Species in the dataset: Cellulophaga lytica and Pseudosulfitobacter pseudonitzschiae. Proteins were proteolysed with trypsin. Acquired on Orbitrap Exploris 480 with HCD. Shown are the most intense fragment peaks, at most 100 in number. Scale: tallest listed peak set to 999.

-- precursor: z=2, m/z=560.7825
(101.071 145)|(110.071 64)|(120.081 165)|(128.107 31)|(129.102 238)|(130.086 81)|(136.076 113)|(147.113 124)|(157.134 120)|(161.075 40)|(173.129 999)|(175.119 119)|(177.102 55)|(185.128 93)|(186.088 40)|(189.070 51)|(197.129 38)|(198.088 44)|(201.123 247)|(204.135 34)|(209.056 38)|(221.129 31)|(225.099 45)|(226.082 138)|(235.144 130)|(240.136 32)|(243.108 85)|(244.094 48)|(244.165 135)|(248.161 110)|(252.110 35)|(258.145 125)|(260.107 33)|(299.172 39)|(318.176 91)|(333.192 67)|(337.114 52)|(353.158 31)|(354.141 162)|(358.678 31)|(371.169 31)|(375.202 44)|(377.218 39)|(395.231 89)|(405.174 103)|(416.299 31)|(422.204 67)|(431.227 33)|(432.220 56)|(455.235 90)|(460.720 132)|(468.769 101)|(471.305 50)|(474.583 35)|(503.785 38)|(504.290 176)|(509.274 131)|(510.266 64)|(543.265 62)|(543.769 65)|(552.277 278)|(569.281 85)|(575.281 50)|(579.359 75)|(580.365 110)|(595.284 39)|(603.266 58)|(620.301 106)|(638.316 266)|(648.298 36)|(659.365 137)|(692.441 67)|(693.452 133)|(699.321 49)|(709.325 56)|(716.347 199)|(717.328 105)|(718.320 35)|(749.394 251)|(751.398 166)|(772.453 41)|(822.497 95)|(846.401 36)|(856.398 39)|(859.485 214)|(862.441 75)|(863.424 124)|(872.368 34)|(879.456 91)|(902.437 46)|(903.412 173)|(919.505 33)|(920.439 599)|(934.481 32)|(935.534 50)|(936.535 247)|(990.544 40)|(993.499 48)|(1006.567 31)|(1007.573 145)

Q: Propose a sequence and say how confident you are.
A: TVGFFNHNGK
Estimated confidence: high
Next best: none close

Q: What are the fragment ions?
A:
110.071 imm(H)
120.081 imm(F)
129.102 y1-H2O
130.086 y1-NH3
147.113 y1
173.129 a2
201.123 b2
204.135 y2
240.136 b3-H2O
258.145 b3
318.176 y3
358.678 y6++
455.235 y4
460.720 y8++
552.277 b5
569.281 y5
699.321 y6-NH3
716.347 y6
863.424 y7
903.412 y8-NH3
920.439 y8
Likely co-fragmented peptide: IANELYLKR, 2+, precursor 560.33. Ions: y1 175.119, b2 185.128, b3 299.172, y3 416.299, y4 579.359, y7 935.534, y8 1006.567